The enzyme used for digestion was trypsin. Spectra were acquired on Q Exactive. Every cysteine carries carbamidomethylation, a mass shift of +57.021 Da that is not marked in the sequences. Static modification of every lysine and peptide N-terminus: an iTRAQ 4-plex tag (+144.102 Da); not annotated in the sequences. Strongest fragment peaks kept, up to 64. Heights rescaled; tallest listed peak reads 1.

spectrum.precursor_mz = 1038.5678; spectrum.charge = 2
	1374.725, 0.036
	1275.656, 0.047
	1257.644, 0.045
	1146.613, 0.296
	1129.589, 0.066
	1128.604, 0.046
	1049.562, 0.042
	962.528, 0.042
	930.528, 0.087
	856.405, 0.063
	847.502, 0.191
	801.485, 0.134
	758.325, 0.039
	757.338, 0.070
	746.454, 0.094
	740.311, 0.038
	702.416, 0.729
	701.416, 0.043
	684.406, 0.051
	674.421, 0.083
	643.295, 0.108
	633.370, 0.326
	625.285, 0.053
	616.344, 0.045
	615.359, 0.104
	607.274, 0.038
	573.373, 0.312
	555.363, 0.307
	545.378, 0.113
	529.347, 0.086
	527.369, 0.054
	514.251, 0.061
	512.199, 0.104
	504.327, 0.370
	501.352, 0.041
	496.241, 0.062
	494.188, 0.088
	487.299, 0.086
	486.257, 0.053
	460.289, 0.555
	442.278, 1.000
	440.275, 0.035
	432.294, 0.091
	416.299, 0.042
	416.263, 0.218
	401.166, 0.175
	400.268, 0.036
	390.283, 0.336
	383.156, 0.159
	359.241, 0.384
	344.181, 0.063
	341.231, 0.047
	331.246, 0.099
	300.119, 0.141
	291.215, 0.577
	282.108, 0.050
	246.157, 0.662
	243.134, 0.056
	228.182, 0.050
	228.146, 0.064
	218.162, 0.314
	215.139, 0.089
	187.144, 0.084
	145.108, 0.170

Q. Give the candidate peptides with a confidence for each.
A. TITLEVEPSDTIENVK (very strong)

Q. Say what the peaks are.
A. 145.108 intact tag, 187.144 int(IT-CO), 215.139 int(IT), 218.162 a1, 243.134 int(LE), 246.157 b1, 282.108 int(PSD-H2O), 291.215 y1, 300.119 int(PSD), 331.246 a2, 341.231 b2-H2O, 344.181 int(TLE), 359.241 b2, 390.283 y2, 401.166 int(PSDT), 432.294 a3, 442.278 b3-H2O, 460.289 b3, 487.299 y3-NH3, 504.327 y3, 514.251 int(PSDTI), 545.378 a4, 555.363 b4-H2O, 573.373 b4, 615.359 y4-H2O, 616.344 y4-NH3, 633.370 y4, 643.295 int(PSDTIE), 674.421 a5, 684.406 b5-H2O, 702.416 b5, 746.454 y5, 801.485 b6, 847.502 y6, 930.528 b7, 962.528 y7, 1049.562 y8, 1128.604 y9-H2O, 1129.589 y9-NH3, 1146.613 y9, 1257.644 y10-H2O, 1275.656 y10, 1374.725 y11

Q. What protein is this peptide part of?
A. Ubiquitin-ribosomal protein eS31 fusion protein (Rps27a, P62983), residues 12 to 27 (other genes whose proteins hold it: 6).